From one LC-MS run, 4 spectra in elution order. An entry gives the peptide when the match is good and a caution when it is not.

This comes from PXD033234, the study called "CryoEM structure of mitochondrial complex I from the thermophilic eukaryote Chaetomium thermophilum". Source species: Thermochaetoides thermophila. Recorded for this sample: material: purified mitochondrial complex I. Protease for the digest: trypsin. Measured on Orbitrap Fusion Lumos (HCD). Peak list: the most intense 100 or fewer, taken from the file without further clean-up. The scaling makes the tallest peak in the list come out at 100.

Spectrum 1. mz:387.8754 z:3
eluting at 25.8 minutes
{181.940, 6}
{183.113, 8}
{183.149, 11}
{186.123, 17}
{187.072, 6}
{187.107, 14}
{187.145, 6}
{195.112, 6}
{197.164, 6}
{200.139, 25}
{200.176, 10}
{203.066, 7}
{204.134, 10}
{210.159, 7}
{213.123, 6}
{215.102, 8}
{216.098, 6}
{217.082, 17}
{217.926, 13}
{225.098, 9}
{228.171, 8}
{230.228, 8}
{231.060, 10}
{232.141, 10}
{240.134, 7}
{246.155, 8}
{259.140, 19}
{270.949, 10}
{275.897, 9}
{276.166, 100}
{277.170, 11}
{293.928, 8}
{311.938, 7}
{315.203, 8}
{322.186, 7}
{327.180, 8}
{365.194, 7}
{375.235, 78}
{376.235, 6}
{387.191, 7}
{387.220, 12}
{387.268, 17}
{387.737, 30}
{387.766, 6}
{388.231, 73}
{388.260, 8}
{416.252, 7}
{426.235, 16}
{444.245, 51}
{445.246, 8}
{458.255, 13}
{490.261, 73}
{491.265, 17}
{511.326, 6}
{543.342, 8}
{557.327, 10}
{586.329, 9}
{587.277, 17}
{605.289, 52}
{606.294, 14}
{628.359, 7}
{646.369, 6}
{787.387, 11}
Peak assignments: 276.166: y2, 375.235: y3, 490.261: y4, 605.289: y5, 444.245: b4, 259.140: y2-NH3, 217.082: int SE, 491.265: y4 13C, 587.277: y5-H2O, 426.235: b4-H2O, 606.294: y5 13C, 187.107: int VS, 277.170: y2 13C, 787.387: b7, 231.060: int DD, 557.327: b5, 200.176: a2, 315.203: b3, 228.171: b2, 445.246: b4 13C, 215.102: int DV, 416.252: a4, 203.066: int DD-CO, 210.159: b2-H2O, 376.235: y3 13C
Top candidate: KVSELDDVTR
Confidence: almost certain, 99%
Theoretical neutral mass: 1160.6037 Da; Precursor error: +0.6 ppm; Protein match: Fumarate reductase (CTHT_0047930, G0SAV6)

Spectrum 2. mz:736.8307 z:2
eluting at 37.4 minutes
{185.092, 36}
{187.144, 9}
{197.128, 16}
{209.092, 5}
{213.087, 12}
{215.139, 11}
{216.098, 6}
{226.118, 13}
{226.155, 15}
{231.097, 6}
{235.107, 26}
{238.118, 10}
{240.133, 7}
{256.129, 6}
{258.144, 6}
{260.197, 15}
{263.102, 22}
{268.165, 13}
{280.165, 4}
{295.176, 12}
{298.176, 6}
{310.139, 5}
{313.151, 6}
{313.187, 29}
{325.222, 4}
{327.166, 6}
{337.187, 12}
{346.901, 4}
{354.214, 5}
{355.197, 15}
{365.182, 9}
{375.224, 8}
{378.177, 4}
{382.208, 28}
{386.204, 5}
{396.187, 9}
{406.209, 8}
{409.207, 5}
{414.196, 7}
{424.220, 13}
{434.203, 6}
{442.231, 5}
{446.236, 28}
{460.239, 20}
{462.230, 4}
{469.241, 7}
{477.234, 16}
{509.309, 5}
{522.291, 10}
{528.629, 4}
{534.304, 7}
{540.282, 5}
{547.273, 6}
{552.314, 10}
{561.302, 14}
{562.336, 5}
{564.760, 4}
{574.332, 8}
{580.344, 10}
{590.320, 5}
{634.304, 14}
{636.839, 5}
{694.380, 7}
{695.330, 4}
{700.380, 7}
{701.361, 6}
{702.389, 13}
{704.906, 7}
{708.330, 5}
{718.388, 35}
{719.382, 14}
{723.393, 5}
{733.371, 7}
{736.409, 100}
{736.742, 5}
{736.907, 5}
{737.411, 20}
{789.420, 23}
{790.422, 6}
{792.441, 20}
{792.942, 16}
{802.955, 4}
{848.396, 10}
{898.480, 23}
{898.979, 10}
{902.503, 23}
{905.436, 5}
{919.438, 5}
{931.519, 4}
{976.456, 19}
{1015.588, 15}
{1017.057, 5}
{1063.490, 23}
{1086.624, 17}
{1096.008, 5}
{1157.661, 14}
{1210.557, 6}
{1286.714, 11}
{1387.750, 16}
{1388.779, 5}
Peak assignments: 235.107: a2, 1063.490: y11, 263.102: b2, 460.239: y4, 976.456: y10, 634.304: y6, 848.396: y8, 733.371: y7, 547.273: y5, 1210.557: y12, 258.144: y2-H2O, 442.231: y4-H2O, 919.438: y9
Top candidate: DFFSGADVSSPSEK
Confidence: almost certain, 99%
Theoretical neutral mass: 1471.6467 Da; Precursor error: +0.1 ppm; Protein match: Dolichyl-diphosphooligosaccharide--protein glycosyltransferase subunit WBP1 (CTHT_0008130, G0RZZ1)

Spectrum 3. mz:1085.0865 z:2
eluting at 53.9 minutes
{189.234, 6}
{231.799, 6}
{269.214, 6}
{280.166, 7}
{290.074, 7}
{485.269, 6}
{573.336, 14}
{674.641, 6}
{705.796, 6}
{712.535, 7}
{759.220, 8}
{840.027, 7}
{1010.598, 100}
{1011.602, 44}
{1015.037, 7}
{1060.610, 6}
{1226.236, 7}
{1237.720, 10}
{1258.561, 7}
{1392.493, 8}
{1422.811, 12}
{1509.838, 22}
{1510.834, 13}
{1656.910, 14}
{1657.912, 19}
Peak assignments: 1010.598: y9, 1011.602: y9 13C, 1509.838: y14, 1657.912: y15 13C, 1656.910: y15, 573.336: y5, 1510.834: y14 13C, 1422.811: y13, 1237.720: y11
Top candidate: AVGDGLFSGQNIPLNLGEVLR
Confidence: highly likely, 90%
Theoretical neutral mass: 2168.1590 Da; Precursor error: -0.2 ppm; Protein match: Transmembrane 9 superfamily member (CTHT_0030340, G0S3R4)

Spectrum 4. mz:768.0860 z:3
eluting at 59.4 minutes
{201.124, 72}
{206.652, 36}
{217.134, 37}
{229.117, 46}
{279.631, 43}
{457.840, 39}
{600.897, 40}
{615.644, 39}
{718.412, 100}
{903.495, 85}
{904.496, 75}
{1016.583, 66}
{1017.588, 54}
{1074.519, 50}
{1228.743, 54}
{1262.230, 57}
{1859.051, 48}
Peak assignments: 718.412: y6, 903.495: y8, 904.496: y8 13C, 201.124: a2, 1016.583: y9, 1228.743: y11, 1017.588: y9 13C, 1074.519: b12, 229.117: b2
Top candidate: DLFSGAAGGVAQVLIGQPFDIVK
Confidence: about even, 60%